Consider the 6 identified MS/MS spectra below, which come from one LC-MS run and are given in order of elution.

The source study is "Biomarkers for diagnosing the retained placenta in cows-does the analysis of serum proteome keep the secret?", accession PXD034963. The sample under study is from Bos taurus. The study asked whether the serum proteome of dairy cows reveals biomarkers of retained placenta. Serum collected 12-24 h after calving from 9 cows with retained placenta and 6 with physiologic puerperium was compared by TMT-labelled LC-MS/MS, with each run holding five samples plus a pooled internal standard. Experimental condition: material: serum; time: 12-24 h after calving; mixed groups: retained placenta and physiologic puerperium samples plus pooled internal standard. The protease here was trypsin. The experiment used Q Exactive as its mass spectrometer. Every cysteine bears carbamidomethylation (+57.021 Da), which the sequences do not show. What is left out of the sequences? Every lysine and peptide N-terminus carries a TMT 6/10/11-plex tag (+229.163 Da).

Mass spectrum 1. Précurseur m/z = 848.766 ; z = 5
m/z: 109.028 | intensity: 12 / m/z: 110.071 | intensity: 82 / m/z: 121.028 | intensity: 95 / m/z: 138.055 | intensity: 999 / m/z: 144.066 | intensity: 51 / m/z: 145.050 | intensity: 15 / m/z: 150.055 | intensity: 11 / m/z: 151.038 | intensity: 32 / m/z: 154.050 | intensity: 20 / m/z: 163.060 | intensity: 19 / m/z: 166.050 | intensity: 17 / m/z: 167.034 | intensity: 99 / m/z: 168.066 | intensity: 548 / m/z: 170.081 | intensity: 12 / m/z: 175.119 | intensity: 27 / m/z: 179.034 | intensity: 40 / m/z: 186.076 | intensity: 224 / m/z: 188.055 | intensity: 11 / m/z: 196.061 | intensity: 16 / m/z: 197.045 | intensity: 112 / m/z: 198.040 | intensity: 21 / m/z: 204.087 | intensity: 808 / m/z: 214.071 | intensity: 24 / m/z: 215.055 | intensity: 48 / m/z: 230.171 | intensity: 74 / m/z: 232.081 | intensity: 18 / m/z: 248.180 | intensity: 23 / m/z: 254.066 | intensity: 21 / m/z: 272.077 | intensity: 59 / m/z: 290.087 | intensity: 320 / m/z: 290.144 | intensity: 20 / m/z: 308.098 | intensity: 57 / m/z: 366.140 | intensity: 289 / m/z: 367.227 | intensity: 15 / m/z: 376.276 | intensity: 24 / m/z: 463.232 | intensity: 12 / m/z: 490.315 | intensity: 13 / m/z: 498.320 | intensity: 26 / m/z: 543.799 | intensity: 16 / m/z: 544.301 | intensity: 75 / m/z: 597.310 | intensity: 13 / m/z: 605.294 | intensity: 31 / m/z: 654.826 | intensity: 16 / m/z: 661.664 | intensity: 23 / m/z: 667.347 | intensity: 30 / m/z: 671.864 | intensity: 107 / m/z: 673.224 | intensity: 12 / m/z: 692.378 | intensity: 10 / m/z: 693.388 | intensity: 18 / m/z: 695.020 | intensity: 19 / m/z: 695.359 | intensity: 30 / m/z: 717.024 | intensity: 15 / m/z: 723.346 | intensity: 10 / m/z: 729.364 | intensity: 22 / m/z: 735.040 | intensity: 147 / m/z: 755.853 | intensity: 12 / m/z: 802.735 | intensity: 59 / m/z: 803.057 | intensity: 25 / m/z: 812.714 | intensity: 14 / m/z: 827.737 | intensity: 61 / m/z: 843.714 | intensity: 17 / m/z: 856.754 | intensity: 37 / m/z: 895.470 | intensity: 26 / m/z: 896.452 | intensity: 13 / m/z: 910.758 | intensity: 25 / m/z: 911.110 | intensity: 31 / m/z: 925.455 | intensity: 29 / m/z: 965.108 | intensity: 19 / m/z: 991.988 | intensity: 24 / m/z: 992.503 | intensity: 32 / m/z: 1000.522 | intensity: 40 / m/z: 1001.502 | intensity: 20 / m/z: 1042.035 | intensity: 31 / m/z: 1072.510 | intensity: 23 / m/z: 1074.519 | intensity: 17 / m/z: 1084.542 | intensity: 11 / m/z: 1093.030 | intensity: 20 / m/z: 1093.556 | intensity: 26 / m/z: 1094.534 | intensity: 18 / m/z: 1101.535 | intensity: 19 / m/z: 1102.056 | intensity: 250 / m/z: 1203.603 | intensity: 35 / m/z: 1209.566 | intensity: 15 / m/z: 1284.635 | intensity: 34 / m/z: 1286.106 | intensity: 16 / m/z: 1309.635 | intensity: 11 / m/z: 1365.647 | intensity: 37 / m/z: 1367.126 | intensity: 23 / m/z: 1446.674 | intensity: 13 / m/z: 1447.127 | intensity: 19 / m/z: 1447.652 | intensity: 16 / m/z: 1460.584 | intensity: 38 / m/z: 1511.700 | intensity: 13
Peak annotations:
376.28  y1+
490.32  y2+
692.38  y4+
367.23  b1+
597.31  b3+
925.46  b6+
463.23  b6++
1072.51  b7+
1209.57  b8+
605.29  b8++
654.83  b9++
755.85  b11++
138.06  ox HexNAc fragment
144.07  ox HexNAc fragment
168.07  ox HexNAc-2H2O
186.08  ox HexNAc-H2O
204.09  ox HexNAc
366.14  ox HexHexNAc
667.35  Y0+++
735.04  Y1+++
802.74  Y2+++
856.75  Y3+++
910.76  Y4+++
1000.52  Y0++
1102.06  Y1++
1203.60  Y2++
1284.64  Y3++
1365.65  Y4++
1446.67  Y5++
110.07  imm H
230.17  cleaved tag
Best hit: HTEQAEFHVSDNK with an N-glycan of about 2239 Da, composition not settled, taking the precursor as the M+1 isotope peak - 0.90

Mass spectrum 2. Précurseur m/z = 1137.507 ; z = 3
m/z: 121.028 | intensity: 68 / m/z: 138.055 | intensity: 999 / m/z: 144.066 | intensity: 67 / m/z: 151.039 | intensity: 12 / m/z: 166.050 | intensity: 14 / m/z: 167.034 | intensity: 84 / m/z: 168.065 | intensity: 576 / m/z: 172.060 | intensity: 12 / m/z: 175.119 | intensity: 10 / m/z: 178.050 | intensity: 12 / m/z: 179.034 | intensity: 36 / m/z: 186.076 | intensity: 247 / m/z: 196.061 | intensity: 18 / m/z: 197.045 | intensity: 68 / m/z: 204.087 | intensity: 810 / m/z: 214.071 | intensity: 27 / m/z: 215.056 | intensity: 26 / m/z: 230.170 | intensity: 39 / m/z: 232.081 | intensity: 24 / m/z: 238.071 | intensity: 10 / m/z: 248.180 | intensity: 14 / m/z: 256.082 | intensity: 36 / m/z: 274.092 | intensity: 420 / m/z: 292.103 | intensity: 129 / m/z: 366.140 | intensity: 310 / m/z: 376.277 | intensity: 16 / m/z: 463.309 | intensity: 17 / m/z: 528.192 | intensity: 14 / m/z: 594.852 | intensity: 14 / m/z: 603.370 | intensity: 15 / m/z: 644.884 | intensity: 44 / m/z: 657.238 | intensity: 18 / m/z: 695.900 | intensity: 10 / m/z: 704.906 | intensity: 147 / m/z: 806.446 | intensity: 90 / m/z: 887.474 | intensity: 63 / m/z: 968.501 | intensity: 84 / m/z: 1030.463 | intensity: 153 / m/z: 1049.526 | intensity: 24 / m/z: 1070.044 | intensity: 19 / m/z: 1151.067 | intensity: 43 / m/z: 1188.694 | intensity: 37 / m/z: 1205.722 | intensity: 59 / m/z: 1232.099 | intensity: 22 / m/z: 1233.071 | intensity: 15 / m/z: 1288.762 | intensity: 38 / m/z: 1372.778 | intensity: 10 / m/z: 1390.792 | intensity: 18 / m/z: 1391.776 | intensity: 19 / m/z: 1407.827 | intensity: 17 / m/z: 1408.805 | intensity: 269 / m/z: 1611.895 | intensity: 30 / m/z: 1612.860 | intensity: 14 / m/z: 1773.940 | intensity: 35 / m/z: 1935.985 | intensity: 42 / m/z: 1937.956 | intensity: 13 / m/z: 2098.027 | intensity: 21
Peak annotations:
376.28  y1+
463.31  y2+
138.06  ox HexNAc fragment
144.07  ox HexNAc fragment
168.07  ox HexNAc-2H2O
186.08  ox HexNAc-H2O
204.09  ox HexNAc
274.09  ox NeuAc-H2O
292.10  ox NeuAc
366.14  ox HexHexNAc
528.19  ox Hex2HexNAc
603.37  Y0++
657.24  ox HexHexNAcNeuAc
704.91  Y1++
806.45  Y2++
887.47  Y3++
968.50  Y4++
1049.53  Y5++
1205.72  Y0+
1408.81  Y1+
1611.90  Y2+
1773.94  Y3+
1935.99  Y4+
2098.03  Y5+
230.17  cleaved tag
Best hit: QN(HexNAc4Hex5NeuAc2)GTLSK - 0.90

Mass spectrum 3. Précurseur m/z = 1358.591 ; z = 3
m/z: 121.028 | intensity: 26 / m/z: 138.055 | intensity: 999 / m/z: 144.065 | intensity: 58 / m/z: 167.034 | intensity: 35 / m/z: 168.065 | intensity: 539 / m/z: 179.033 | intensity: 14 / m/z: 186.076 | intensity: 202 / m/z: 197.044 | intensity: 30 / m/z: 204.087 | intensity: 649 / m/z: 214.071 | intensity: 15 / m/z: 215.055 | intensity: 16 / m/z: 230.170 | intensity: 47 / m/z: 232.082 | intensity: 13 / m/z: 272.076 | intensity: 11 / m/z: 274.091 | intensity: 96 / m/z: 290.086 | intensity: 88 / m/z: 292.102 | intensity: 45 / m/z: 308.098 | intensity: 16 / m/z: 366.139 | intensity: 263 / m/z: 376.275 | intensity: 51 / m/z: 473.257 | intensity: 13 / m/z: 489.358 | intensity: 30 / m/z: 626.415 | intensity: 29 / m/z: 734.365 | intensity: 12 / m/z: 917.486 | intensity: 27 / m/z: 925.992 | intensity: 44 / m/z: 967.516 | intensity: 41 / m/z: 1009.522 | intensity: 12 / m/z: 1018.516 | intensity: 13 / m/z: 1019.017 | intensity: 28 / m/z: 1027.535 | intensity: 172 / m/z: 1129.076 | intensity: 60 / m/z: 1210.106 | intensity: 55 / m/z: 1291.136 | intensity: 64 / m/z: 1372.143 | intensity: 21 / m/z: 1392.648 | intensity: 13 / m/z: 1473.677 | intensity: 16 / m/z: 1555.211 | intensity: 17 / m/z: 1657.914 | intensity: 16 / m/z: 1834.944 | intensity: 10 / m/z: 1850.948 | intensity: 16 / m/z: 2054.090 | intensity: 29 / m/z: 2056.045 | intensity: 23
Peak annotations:
376.28  y1+
489.36  y2+
626.42  y3+
473.26  b2+
734.37  b4+
138.06  ox HexNAc fragment
144.07  ox HexNAc fragment
168.07  ox HexNAc-2H2O
186.08  ox HexNAc-H2O
204.09  ox HexNAc
274.09  ox NeuAc-H2O
290.09  ox NeuGc-H2O
292.10  ox NeuAc
308.10  ox NeuGc
366.14  ox HexHexNAc
925.99  Y0++
1027.54  Y1++
1129.08  Y2++
1210.11  Y3++
1291.14  Y4++
1372.14  Y5++
230.17  cleaved tag
Best hit: NENFN(HexNAc4Hex5NeuAc1NeuGc1)FTEHLK picked at isotope +2 - 0.90

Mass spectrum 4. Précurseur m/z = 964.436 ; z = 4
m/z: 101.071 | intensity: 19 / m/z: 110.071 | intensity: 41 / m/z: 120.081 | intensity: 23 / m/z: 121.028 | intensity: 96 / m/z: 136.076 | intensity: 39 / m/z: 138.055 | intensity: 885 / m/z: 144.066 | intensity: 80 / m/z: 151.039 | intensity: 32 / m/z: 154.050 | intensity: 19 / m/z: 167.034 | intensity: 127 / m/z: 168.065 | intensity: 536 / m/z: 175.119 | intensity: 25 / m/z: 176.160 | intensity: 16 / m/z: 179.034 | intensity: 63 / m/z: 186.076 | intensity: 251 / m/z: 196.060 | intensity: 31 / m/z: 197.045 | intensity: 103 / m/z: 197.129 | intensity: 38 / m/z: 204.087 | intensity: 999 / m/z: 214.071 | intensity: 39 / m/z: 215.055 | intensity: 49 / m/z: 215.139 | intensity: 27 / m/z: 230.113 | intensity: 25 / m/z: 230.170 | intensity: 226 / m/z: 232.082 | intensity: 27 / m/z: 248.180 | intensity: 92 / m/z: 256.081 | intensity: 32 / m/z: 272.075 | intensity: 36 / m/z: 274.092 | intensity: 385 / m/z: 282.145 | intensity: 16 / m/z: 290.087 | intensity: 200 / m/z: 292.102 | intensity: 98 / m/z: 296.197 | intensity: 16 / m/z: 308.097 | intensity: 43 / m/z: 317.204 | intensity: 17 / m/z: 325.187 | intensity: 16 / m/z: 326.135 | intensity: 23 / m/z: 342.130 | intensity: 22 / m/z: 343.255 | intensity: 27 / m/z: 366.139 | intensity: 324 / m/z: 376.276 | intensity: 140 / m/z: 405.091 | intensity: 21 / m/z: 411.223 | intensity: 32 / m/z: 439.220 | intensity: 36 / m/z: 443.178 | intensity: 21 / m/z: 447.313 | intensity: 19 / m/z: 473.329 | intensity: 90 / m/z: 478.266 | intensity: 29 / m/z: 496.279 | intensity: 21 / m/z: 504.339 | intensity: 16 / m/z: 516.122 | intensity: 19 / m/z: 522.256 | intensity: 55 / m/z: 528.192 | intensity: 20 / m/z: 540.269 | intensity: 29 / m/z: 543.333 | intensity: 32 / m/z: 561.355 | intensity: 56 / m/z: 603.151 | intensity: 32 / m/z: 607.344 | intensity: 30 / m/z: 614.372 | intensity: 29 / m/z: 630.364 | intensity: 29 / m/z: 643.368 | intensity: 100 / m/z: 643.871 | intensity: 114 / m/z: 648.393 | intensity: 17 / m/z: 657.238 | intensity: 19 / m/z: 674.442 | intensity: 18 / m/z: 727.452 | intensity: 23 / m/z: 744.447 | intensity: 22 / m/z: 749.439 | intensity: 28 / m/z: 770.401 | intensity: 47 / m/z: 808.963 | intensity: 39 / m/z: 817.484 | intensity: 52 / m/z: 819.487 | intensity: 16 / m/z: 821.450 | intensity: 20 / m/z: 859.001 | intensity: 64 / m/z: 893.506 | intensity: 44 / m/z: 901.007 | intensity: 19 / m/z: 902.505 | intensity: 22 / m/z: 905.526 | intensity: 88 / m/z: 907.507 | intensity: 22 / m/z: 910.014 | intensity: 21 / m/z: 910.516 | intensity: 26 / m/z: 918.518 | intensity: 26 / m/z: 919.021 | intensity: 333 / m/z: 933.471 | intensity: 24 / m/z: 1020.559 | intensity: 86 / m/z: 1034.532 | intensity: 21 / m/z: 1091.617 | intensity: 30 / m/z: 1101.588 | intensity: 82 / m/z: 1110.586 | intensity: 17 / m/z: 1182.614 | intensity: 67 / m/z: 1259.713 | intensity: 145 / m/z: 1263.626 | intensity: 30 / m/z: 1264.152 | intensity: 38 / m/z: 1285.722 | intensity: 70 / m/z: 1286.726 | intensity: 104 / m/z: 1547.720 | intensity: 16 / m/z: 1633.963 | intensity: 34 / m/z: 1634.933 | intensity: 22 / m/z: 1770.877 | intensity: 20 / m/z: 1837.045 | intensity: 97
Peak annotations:
376.28  y1+
907.51  y6+
1091.62  y8+
343.26  b1+
543.33  b3+
614.37  b4+
727.45  b5+
138.06  ox HexNAc fragment
144.07  ox HexNAc fragment
168.07  ox HexNAc-2H2O
186.08  ox HexNAc-H2O
204.09  ox HexNAc
274.09  ox NeuAc-H2O
290.09  ox NeuGc-H2O
292.10  ox NeuAc
308.10  ox NeuGc
366.14  ox HexHexNAc
528.19  ox Hex2HexNAc
657.24  ox HexHexNAcNeuAc
817.48  Y0++
919.02  Y1++
1020.56  Y2++
1101.59  Y3++
1182.61  Y4++
1263.63  Y5++
1633.96  Y0+
1837.05  Y1+
197.13  LT-H2O internal
215.14  LT internal
101.07  imm Q
230.17  cleaved tag
Best hit: LAEALTTSQN(HexNAc4Hex5NeuAc1NeuGc1)K - 0.90

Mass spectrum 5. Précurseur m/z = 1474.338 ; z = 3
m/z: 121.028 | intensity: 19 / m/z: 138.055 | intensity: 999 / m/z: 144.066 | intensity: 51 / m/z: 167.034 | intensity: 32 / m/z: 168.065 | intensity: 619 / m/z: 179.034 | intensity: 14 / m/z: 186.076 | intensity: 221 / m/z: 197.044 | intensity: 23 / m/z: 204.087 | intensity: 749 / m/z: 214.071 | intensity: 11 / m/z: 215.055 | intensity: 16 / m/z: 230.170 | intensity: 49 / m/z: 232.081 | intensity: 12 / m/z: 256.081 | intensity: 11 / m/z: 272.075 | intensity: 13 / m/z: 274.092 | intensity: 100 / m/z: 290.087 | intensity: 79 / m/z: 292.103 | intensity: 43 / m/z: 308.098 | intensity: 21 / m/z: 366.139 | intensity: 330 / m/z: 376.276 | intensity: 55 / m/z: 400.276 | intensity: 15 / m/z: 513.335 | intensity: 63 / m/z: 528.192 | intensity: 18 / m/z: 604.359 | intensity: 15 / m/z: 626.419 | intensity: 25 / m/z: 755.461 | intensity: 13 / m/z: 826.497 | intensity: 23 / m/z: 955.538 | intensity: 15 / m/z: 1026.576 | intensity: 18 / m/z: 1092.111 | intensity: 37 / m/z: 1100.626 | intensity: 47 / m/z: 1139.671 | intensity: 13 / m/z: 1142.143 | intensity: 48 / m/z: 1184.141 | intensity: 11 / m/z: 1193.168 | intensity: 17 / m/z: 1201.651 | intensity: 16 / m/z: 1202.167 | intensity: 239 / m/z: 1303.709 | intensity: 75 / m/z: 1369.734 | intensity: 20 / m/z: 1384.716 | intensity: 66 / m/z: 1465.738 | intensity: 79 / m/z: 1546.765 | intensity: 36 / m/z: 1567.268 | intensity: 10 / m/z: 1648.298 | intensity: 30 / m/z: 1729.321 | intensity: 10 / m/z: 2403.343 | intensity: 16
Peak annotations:
376.28  y1+
513.34  y2+
626.42  y3+
755.46  y4+
826.50  y5+
955.54  y6+
1026.58  y7+
1139.67  y8+
400.28  b2+
604.36  b4+
138.06  ox HexNAc fragment
144.07  ox HexNAc fragment
168.07  ox HexNAc-2H2O
186.08  ox HexNAc-H2O
204.09  ox HexNAc
274.09  ox NeuAc-H2O
290.09  ox NeuGc-H2O
292.10  ox NeuAc
308.10  ox NeuGc
366.14  ox HexHexNAc
528.19  ox Hex2HexNAc
1100.63  Y0++
1202.17  Y1++
1303.71  Y2++
1384.72  Y3++
230.17  cleaved tag
Best hit: GLGFN(HexNAc4Hex5NeuAc1NeuGc1)LTELAEAEIHK - 0.90

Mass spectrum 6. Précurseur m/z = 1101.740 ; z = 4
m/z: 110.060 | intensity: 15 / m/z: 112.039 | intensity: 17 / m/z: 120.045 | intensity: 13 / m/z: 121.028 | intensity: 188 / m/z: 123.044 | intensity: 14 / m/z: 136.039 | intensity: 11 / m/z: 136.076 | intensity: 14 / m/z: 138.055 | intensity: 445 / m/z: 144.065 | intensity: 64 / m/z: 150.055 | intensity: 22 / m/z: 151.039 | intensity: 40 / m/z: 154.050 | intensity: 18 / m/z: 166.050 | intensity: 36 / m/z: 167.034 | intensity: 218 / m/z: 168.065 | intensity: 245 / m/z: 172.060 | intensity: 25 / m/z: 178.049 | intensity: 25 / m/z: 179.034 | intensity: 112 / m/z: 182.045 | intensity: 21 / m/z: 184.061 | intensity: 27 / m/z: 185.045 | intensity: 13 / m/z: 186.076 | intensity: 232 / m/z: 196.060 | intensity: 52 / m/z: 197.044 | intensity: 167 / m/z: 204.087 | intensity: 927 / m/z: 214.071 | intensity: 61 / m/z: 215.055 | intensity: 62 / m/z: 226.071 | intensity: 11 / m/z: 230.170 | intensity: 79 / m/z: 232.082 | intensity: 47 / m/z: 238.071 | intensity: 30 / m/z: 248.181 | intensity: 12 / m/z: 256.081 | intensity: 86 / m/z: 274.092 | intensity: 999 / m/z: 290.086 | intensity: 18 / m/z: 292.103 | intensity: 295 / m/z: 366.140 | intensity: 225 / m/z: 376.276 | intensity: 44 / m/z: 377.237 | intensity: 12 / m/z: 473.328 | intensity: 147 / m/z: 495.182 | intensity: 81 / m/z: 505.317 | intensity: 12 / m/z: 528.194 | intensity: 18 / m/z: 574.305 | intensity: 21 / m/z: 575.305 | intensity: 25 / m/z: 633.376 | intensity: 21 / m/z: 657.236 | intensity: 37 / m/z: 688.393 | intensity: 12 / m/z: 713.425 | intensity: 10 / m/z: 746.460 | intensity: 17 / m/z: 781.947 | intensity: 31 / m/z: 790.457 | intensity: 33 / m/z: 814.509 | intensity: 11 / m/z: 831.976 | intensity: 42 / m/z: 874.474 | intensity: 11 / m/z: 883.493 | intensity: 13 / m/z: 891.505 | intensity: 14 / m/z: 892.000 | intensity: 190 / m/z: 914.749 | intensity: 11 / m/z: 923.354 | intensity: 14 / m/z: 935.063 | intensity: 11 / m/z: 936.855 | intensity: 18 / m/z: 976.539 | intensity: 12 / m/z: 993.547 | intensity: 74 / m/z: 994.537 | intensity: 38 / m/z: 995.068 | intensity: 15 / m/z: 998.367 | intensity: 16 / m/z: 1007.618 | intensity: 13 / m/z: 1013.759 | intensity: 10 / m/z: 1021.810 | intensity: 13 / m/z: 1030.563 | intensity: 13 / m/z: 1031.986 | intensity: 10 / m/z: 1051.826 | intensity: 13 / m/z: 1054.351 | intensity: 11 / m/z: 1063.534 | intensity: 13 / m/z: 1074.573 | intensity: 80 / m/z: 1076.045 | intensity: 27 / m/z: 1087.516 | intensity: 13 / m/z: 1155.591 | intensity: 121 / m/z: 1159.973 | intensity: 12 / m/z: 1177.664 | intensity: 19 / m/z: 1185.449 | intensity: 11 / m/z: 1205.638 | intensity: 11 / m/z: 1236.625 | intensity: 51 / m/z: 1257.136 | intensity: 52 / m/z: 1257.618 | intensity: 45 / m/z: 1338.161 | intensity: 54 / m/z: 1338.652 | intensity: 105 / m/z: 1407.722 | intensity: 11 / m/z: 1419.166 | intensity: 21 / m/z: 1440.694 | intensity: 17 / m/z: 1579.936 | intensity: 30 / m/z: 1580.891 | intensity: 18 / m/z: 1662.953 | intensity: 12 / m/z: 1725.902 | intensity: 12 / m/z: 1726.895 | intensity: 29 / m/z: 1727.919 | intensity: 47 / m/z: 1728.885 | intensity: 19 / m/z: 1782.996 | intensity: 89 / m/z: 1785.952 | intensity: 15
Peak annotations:
376.28  y1+
505.32  y2+
633.38  y3+
746.46  y4+
976.54  y6+
377.24  b1+
688.39  b4-NH3+
138.06  ox HexNAc fragment
144.07  ox HexNAc fragment
168.07  ox HexNAc-2H2O
186.08  ox HexNAc-H2O
204.09  ox HexNAc
366.14  ox HexHexNAc
528.19  ox Hex2HexNAc
790.46  Y0++
892.00  Y1++
993.55  Y2++
1074.57  Y3++
1155.59  Y4++
1236.63  Y5++
1783.00  Y1+
230.17  cleaved tag
Best hit: FNLTEIQEK, glycosylated (about 2823 Da of glycan, composition uncertain), taking the precursor as the M+1 isotope peak - 0.90